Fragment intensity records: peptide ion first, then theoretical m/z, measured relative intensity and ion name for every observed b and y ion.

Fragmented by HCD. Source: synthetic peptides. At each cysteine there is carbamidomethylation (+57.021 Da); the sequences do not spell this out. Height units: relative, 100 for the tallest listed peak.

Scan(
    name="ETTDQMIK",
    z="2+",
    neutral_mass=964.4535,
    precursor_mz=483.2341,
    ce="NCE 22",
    peaks=[(147.113, 100.0, "y1+"), (231.098, 13.9, "b2+"), (260.197, 32.5, "y2+"), (368.189, 39.1, "y6++"), (391.237, 38.0, "y3+"), (418.713, 8.5, "y7++"), (519.296, 27.8, "y4+"), (634.323, 43.0, "y5+"), (735.371, 70.8, "y6+"), (836.418, 8.3, "y7+")]
)

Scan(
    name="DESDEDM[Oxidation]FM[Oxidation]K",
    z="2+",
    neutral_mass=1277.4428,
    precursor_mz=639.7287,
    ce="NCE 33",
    peaks=[(147.113, 27.3, "y1+"), (245.077, 100.0, "b2+"), (294.148, 17.1, "y2+"), (332.109, 13.5, "b3+"), (441.217, 15.2, "y3+"), (447.136, 9.4, "b4+"), (588.252, 14.6, "y4+"), (703.279, 28.1, "y5+"), (832.322, 19.7, "y6+"), (947.349, 27.7, "y7+"), (1034.380, 55.6, "y8+")]
)

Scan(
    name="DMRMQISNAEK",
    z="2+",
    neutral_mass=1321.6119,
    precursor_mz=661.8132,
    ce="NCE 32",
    peaks=[(147.113, 56.9, "y1+"), (247.075, 4.7, "b2+"), (276.155, 21.7, "y2+"), (331.641, 5.6, "b5++"), (347.193, 15.2, "y3+"), (388.183, 3.4, "b6++"), (403.176, 5.4, "b3+"), (431.699, 4.1, "b7++"), (461.235, 5.0, "y4+"), (488.721, 6.0, "b8++"), (524.239, 15.6, "b9++"), (534.216, 4.5, "b4+"), (538.779, 3.0, "y9++"), (548.267, 19.3, "y5+"), (604.300, 100.0, "y10++"), (775.359, 26.3, "b6+"), (789.410, 2.8, "y7+"), (862.391, 19.2, "b7+"), (920.451, 9.0, "y8+"), (976.434, 32.6, "b8+"), (1047.471, 33.2, "b9+"), (1176.514, 43.1, "b10+")]
)